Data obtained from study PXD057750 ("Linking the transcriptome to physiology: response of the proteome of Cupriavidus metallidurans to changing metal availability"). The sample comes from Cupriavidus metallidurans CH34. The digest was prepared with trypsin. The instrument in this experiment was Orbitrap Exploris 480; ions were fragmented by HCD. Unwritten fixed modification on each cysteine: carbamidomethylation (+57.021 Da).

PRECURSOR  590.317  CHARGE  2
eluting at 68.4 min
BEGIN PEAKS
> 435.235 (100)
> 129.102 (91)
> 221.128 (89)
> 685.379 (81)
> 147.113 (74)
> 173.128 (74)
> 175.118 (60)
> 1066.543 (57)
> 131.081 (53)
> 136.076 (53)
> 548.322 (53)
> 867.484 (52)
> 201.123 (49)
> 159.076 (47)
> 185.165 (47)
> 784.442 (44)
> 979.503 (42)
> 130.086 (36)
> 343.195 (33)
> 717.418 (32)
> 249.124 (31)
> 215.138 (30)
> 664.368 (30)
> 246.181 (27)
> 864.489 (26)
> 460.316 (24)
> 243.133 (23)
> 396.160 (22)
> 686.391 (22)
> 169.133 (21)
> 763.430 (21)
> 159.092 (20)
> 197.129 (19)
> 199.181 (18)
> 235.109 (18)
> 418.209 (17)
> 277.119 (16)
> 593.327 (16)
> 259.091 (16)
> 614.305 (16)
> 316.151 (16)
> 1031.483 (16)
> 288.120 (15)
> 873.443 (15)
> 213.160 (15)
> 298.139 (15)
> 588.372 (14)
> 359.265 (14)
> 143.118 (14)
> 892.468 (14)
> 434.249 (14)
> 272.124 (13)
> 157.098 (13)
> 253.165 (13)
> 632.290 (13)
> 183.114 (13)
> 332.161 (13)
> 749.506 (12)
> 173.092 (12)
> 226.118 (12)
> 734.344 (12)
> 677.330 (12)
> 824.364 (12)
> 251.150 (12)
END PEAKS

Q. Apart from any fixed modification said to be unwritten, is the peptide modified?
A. Nope.

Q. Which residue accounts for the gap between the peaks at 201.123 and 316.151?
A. Observed difference: 115.028. Matching residue: aspartate (D). Residue mass: 115.027.

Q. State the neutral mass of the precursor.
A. Multiplying (m/z − 1.00728) by 2 gives a neutral mass of 1178.619 Da.

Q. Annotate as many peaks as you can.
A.
- 147.113: y1
- 246.181: y2
- 359.265: y3
- 460.316: y4
- 588.372: y5
- 717.418: y6
- 864.489: y7
- 979.503: y8
- 1066.543: y9
- 201.123: b2
- 316.151: b3
- 129.102: y1-H2O
- 130.086: y1-NH3
- 183.114: b2-H2O
- 298.139: b3-H2O
- 173.128: a2

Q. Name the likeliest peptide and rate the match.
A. LSDFEQTLVK
Estimated probability: 0.99
Alternative assignments: -

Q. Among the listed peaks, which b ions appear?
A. b2 and b3.

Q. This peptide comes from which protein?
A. Valine--tRNA ligase (valS, Q1LK19), residues 936 to 945.

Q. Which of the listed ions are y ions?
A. y1, y2, y3, y4, y5, y6, y7, y8 and y9.